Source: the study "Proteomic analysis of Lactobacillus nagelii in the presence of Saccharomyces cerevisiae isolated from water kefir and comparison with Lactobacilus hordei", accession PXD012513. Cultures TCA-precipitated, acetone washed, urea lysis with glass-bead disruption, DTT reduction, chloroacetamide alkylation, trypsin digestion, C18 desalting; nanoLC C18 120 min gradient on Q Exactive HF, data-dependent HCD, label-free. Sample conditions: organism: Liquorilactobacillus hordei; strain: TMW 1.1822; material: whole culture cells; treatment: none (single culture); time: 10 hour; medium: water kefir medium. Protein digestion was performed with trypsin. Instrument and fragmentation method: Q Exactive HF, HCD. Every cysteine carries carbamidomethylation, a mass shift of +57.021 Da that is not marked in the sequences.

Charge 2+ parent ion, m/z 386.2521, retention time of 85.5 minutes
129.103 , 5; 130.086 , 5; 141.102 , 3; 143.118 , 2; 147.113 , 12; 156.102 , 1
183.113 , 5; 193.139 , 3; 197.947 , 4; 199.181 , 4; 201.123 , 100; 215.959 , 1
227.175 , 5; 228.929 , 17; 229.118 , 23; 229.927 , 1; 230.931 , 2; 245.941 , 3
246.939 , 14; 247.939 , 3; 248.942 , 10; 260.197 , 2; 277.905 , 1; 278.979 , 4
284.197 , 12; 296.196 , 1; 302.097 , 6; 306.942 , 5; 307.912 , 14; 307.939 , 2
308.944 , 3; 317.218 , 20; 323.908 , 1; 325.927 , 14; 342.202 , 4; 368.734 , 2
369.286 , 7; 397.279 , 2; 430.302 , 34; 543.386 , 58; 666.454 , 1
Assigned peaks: 147.113 y1 +K, 260.197 y2 +I, 317.218 y3 +G, 430.302 y4 +L, 543.386 y5 +L, 229.118 b2 +DL, 342.202 b3 +L, 129.103 y1-H2O, 130.086 y1-NH3, 201.123 a2, 199.181 internal LL-CO, 227.175 internal LL, 284.197 internal LLG, 397.279 internal LLLG
Top candidate: DLLLGIK
Est. probability: 99%
Competing matches: none close
Modifications: none
Calculated monoisotopic mass: 770.4902 Da
Matched intensity: 68%
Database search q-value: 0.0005
Protein match: Methyltransferase (BSQ49_08475, A0A3S6QQ66)
Precursor neutral mass: 770.490 Da
Order taken from the database: D1-L2